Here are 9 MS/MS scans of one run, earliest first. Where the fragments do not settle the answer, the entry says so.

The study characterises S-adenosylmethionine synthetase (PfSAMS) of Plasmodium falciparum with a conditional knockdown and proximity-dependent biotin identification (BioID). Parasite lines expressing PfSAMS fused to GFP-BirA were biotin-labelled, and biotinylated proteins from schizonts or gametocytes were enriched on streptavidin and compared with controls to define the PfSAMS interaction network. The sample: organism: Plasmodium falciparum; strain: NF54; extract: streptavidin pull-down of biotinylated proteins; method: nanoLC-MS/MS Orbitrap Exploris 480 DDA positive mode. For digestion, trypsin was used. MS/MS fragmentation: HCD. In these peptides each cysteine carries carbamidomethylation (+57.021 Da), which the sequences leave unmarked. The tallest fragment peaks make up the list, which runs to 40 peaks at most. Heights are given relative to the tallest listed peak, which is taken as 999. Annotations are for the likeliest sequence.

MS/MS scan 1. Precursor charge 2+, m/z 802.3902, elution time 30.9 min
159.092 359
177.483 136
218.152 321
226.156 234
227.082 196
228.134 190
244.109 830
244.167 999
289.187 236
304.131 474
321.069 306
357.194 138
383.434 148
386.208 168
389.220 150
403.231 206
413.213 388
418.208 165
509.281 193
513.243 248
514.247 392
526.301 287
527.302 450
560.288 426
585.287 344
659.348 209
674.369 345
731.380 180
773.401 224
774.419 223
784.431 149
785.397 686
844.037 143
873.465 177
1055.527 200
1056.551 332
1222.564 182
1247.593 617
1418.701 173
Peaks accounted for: 244.167 y2 +PK, 560.288 y5 +GCV, 773.401 y7 +NV, 1247.593 y12, 244.109 b2 +WG, 357.194 b3 +I, 226.156 y2-H2O, 228.134 internal GIG, 159.092 imm(W)
Proposed sequence: WGIGGTCVNVGCVPK (confidence 90%)

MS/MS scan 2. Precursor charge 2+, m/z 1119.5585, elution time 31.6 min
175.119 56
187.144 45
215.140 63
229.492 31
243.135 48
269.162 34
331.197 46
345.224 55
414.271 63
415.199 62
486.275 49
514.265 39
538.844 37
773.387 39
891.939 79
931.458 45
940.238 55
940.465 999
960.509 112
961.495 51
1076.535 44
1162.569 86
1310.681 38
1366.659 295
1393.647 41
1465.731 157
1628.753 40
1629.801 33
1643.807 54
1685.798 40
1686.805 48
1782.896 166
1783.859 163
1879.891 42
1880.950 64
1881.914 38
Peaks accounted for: 175.119 y1 +R, 345.224 y3 +AV, 960.509 y9, 1162.569 y11 +SD, 1366.659 y13 +GF, 1465.731 y14 +V, 1685.798 y16 +GY, 891.939 y17 2+ +P, 940.465 y18 2+ +P, 215.140 b2 +IT, 773.387 b8, 1076.535 b11 +VGF, 931.458 y18-H2O 2+, 187.144 a2, 415.199 internal PPGY, 514.265 internal PPGYV, 1686.805 y16 M+1
Proposed sequence: ITGSPPGYVGFSDSGQLTEAVR (confidence 90%)

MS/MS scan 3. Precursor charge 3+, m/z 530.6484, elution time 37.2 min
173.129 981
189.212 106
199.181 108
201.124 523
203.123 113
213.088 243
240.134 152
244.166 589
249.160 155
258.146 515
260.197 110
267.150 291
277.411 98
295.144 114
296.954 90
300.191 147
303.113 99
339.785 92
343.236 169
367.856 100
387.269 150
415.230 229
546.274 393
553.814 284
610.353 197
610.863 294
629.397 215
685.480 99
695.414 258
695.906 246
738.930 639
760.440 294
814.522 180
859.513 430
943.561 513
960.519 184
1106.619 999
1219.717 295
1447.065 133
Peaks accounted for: 260.197 y2 +LK, 685.480 y6, 343.236 y6 2+, 814.522 y7 +E, 943.561 y8 +E, 1106.619 y9 +Y, 553.814 y9 2+, 1219.717 y10 +I, 610.353 y10 2+, 695.414 y12 2+ +GL, 738.930 y13 2+ +S, 201.124 b2 +IS, 258.146 b3 +G, 240.134 b3-H2O, 173.129 a2
Proposed sequence: ISGLIYEEIRGVLK (confidence 99%)

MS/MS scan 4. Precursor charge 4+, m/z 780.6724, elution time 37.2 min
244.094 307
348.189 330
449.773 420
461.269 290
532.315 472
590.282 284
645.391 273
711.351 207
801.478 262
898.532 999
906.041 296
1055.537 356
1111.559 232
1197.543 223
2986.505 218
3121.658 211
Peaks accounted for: 348.189 y3 +SNK, 461.269 y4 +L, 532.315 y5 +A, 645.391 y6 +L, 801.478 y8 +GV, 898.532 y9 +P, 449.773 y9 2+, 244.094 b2 +NE, 1197.543 b13, 1111.559 b22 2+, 590.282 b13-H2O 2+
Proposed sequence: NEISHVSTGGGASLELLEGKELPGVLALSNK (confidence 90%)

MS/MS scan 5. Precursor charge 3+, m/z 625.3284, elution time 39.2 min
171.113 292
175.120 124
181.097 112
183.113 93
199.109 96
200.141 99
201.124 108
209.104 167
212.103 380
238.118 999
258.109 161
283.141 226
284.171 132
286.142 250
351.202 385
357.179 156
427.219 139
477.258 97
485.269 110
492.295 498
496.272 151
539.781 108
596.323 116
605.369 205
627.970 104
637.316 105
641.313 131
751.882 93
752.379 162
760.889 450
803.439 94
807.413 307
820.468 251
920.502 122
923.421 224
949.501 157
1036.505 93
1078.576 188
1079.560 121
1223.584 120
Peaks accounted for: 175.120 y1 +R, 492.295 y4 +GIF, 605.369 y5 +L, 820.468 y7 +TN, 949.501 y8 +E, 803.439 y14 2+, 1036.505 b10-H2O
Proposed sequence: GNPTVEVDLETNLGIFR (confidence 90%)

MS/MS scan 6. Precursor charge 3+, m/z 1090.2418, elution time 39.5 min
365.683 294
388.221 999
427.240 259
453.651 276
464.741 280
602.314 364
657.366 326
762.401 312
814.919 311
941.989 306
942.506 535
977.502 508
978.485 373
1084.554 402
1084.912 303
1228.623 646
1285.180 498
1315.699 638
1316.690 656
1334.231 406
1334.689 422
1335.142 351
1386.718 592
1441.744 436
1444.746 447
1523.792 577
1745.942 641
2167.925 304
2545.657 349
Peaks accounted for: 388.221 y4, 602.314 y6 +VD, 1315.699 y13, 1386.718 y14 +A, 1523.792 y15 +H, 762.401 y15 2+, 978.485 y19 2+, 657.366 b12 2+, 1444.746 b13 +M, 1745.942 b16 +TTV, 941.989 b17 2+ +H, 977.502 b18 2+ +A, 814.919 b15-H2O 2+, 1084.554 precursor-NH3 3+
Proposed sequence: VINDRFGIVEGLMTTVHASTANQLVVDGPSK (confidence 60%); alternatively something else (confidence 40%)

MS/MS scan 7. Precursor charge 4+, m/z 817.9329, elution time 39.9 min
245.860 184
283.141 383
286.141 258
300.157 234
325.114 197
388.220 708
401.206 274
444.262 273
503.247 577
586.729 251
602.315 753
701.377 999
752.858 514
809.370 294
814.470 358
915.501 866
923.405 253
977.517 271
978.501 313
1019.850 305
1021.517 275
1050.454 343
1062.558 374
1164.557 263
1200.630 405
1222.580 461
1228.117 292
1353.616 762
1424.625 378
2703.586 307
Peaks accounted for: 388.220 y4, 503.247 y5 +D, 602.315 y6 +V, 701.377 y7 +V, 814.470 y8 +L, 978.501 y19 2+, 915.501 b8, 1200.630 b11 +VEG, 977.517 b18 2+, 1228.117 b23 2+, 1062.558 b20-H2O 2+, 286.141 internal VEG, 300.157 internal EGL
Proposed sequence: VINDRFGIVEGLMTTVHASTANQLVVDGPSK (confidence 90%)

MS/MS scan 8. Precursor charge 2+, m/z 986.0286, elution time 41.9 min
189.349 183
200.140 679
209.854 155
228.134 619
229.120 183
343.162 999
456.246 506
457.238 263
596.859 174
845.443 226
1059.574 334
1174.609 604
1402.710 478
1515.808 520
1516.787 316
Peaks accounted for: 845.443 y7, 1059.574 y9 +TI, 1174.609 y10 +D, 1402.710 y12 +DI, 1515.808 y13 +I, 228.134 b2 +NI, 343.162 b3 +D, 456.246 b4 +I, 200.140 a2, 229.120 internal ID
Proposed sequence: NIDIIDIDTIDITNLNR (confidence 90%)

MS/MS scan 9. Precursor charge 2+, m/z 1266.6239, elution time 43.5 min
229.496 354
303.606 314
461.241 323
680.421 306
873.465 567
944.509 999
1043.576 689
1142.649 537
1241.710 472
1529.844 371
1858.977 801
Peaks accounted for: 461.241 y4, 873.465 y8, 944.509 y9 +A, 1043.576 y10 +V, 1142.649 y11 +V, 1241.710 y12 +V, 1858.977 y19
Proposed sequence: SQDDEVGDGTTSVVVVAGELLNEAK (confidence 90%)